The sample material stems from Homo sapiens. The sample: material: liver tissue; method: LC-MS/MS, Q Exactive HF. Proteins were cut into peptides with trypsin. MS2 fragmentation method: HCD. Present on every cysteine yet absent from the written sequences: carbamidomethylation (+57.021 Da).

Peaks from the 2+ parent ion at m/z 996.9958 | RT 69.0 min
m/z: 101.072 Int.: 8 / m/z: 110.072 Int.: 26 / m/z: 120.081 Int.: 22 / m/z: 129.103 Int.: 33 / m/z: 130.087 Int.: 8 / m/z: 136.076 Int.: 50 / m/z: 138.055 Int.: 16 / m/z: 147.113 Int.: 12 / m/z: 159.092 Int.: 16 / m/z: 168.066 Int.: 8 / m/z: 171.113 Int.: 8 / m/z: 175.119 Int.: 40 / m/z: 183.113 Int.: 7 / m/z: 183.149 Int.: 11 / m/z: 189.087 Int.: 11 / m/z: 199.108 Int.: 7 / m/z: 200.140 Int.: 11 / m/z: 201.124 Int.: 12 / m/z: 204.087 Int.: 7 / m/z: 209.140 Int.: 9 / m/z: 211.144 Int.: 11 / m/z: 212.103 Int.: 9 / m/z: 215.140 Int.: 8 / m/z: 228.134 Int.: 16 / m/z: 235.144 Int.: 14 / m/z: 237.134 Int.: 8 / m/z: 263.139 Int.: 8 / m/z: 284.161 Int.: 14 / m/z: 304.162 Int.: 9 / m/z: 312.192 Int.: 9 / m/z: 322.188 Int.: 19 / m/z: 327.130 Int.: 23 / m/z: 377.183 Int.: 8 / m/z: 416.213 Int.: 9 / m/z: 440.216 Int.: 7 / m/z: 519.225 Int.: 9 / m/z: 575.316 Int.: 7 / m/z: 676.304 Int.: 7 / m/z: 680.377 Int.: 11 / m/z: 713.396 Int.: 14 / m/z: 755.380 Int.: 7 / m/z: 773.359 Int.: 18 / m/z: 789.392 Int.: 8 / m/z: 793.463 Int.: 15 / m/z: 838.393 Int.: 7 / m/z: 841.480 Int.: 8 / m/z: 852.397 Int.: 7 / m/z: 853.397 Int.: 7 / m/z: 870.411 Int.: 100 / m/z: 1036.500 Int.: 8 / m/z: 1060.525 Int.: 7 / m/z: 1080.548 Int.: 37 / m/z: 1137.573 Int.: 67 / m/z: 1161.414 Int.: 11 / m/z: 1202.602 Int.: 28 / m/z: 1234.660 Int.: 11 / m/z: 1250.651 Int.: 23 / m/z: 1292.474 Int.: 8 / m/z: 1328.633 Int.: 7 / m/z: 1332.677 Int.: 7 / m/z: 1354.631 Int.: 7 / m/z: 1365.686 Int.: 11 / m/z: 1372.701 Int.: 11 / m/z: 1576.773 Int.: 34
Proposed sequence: TSLNPNDLGPLPPGWEER selected as M+1
Match confidence: 90%
Other possibilities: none found
Calculated mass: 1990.9749 Da
Cleavages seen: 11 of 17
Protein match: E3 ubiquitin-protein ligase NEDD4-like (NEDD4L, Q96PU5)
Location: 540-557
Observed mass: 1991.977 Da (M+1 peak)
Order not fixed by the main ion series: T1-S2, L3-N4, P5-N6, P10-L11, G14-E16
Fragment assignments: 175.12 y1, 304.16 y2, 676.30 y5, 773.36 y6, 870.41 y7, 1080.55 y9, 1137.57 y10, 1250.65 y11, 1365.69 y12, 1576.77 y14, 189.09 b2, 416.21 b4, 852.40 y7-H2O, 284.16 b3-H2O, 838.39 b8-NH3, 1202.60 b12-NH3, 171.11 internal LG, 183.11 internal SL-H2O, 183.15 internal PL-CO, 200.14 internal LN-CO, 201.12 internal SL, 211.14 internal PL, 212.10 internal NP, 228.13 internal LN, 327.13 internal PND, 440.22 internal PNDL, 159.09 imm W, 853.40 y7-H2O isotope